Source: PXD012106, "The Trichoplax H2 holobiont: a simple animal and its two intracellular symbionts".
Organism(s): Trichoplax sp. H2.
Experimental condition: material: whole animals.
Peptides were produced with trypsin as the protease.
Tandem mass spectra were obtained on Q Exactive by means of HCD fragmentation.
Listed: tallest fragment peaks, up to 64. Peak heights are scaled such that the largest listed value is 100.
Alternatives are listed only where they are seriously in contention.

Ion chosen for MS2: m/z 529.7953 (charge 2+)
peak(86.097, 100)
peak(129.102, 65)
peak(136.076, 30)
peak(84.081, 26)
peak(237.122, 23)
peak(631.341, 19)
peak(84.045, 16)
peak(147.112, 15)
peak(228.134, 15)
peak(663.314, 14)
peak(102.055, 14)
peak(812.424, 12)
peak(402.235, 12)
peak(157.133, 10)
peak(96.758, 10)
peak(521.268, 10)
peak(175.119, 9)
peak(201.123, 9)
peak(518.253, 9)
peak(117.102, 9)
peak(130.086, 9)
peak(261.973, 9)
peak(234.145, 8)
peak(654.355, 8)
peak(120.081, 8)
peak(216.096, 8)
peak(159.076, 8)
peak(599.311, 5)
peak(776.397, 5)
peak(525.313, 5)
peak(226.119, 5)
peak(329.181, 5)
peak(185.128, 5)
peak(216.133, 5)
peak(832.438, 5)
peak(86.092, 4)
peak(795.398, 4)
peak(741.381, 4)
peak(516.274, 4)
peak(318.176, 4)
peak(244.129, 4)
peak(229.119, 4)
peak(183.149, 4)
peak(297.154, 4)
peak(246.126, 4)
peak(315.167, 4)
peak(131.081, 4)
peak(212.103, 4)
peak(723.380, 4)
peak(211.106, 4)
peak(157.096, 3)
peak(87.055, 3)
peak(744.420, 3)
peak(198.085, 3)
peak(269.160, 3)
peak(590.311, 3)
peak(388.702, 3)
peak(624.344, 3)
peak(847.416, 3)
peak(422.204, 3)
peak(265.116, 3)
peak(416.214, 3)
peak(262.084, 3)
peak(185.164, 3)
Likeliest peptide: VGSALLAENGK - almost certain, 99%
Modified residues: none; Chemical formula: C45H79N13O16; Theoretical neutral mass: 1057.5768 Da; Cleavages seen: 7 of 10; Observed mass: 1057.576 Da
Matched peaks: y1 +K at 147.112, y3 +NG at 318.176, y5 +AE at 518.253, y6 +L at 631.341, y7 +L at 744.420, b2 +VG at 157.096, b3 +S at 244.129, b4 +A at 315.167, y1-NH3 at 130.086, b3-H2O at 226.119, b4-H2O at 297.154, a2 at 129.102, a3 at 216.133, internal-GSA-H2O at 198.085, internal-GSA at 216.096, internal-GSAL at 329.181, Imm-E-H2O at 84.045, Imm-K-NH3 at 84.081, Imm-L/I at 86.097, Imm-N at 87.055, Imm-E at 102.055
Further peaks fit a co-eluting peptide: RPISAESAIM[Oxidation]NPASK, charge 3, m/z 529.94; its peaks: y2 at 234.145, y4 at 402.235, y5 at 516.274, b5 at 525.313, b6 at 654.355, y6 at 663.314, b7 at 741.381, y7 at 776.397, b8 at 812.424